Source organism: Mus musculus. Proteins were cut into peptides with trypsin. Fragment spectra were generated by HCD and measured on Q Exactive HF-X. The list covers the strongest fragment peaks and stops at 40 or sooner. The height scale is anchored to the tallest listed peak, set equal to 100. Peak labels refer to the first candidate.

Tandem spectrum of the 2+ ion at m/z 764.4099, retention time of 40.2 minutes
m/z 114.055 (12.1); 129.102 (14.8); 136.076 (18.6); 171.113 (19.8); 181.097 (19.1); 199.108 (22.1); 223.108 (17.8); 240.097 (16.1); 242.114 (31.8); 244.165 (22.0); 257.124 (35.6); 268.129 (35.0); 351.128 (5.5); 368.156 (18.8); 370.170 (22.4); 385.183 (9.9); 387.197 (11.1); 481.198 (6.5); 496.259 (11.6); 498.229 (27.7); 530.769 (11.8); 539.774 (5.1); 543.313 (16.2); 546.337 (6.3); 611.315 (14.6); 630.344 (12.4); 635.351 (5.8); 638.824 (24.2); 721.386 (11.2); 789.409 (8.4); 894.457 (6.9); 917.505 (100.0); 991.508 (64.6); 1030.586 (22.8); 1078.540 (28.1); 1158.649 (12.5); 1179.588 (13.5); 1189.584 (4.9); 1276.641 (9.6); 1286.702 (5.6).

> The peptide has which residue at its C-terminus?
Lysine (K)

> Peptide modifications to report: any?
Yes, as follows: acetylation on the N-terminus.

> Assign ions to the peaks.
917.51: y8
242.11: b2
498.23: b4
1030.59: y9
370.17: b3
129.10: y1-18
611.32: b5
1158.65: y10
114.06: b1
721.39: y6
387.20: int ETR
385.18: int QQQ
894.46: b8
481.20: b4-17
635.35: y11-17^2
1286.70: y11

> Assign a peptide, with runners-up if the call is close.
1. [+42.0106]-AQQQLPVSTETRK (firm, 99%)
Probable co-eluting peptide: YSPTSPTYSPTTPK (2+, m/z 763.87): y2 244.17, y5 543.31, y6 630.34, y9 991.51, y10 1078.54, y11 1179.59, y12 1276.64